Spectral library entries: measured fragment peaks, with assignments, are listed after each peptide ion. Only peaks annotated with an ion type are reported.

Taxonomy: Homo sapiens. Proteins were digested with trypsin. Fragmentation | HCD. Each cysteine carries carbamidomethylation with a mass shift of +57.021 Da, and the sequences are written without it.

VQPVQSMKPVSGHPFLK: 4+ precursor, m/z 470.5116
BEGIN PEAKS
> 110.071 10 [immonium H]
> 120.081 51 [immonium F]
> 129.102 100 [y1-18]
> 130.086 18 [y1-17]
> 147.112 33 [y1]
> 169.133 96 [int PV-28]
> 197.128 50 [int PV]
> 200.138 8 [a2]
> 211.107 56 [b2-17]
> 228.134 68 [b2]
> 245.128 9 [int PF]
> 260.197 11 [y2]
> 325.186 37 [b3]
> 358.213 9 [int PFL]
> 443.238 9 [y12^3]
> 491.278 17 [y9^2]
> 504.320 64 [y4]
> 518.954 13 [y14^3]
> 551.305 68 [y15^3]
> 679.362 13 [b13-18^2]
> 719.380 31 [y13-18^2]
> 728.387 19 [y13^2]
> 728.894 32 [y13^2 iso1]
> 777.919 17 [y14^2]
> 785.424 42 [y7]
> 884.491 11 [y8]
> 981.549 88 [y9]
END PEAKS
Reliability: confident

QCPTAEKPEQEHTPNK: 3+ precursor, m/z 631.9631
BEGIN PEAKS
> 147.112 8 [y1]
> 171.113 3 [int PT-28]
> 199.108 8 [int PT]
> 258.145 4 [int EK]
> 261.102 12 [a2]
> 271.086 7 [b2-18]
> 272.068 15 [b2-17]
> 289.096 36 [b2]
> 358.208 24 [y3]
> 399.186 11 [b7-18^2]
> 459.255 7 [y4]
> 527.281 9 [int PTAEK]
> 535.933 42 [y14^3]
> 540.258 19 [y9^2]
> 604.305 8 [y10^2]
> 625.959 78 [precursor-18^3]
> 668.820 4 [y11^2]
> 704.340 9 [y12^2]
> 709.803 3 [b12-17^2]
> 754.870 13 [y13^2]
> 759.839 4 [b13-18^2]
> 794.388 17 [y14-18^2]
> 797.358 7 [b7-18]
> 803.397 100 [y14^2]
> 1079.512 27 [y9]
END PEAKS
Reliability: confident

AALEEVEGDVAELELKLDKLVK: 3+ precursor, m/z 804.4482
BEGIN PEAKS
> 129.102 51 [y1-18]
> 143.082 100 [b2]
> 147.113 53 [y1]
> 246.182 58 [y2]
> 256.166 85 [b3]
> 272.125 62 [int GDV]
> 302.099 98 [int EGD]
> 340.151 50 [int EEV-18]
> 358.161 57 [int EEV]
> 372.177 98 [int LEE]
> 385.209 75 [b4]
> 401.168 93 [int VEGD]
> 486.258 36 [a5]
> 487.362 59 [y4]
> 514.252 51 [b5]
> 602.393 57 [y5]
> 715.478 70 [y6]
> 749.472 57 [y13^2]
> 835.495 89 [y15^2]
> 843.572 35 [y7]
> 891.005 34 [y16-18^2]
> 900.013 60 [y16^2]
> 949.550 66 [y17^2]
> 956.661 56 [y8]
> 1085.703 100 [y9]
> 1198.790 66 [y10]
> 1327.822 56 [y11]
> 1398.869 95 [y12]
> 1669.988 37 [y15]
END PEAKS
Reliability: confident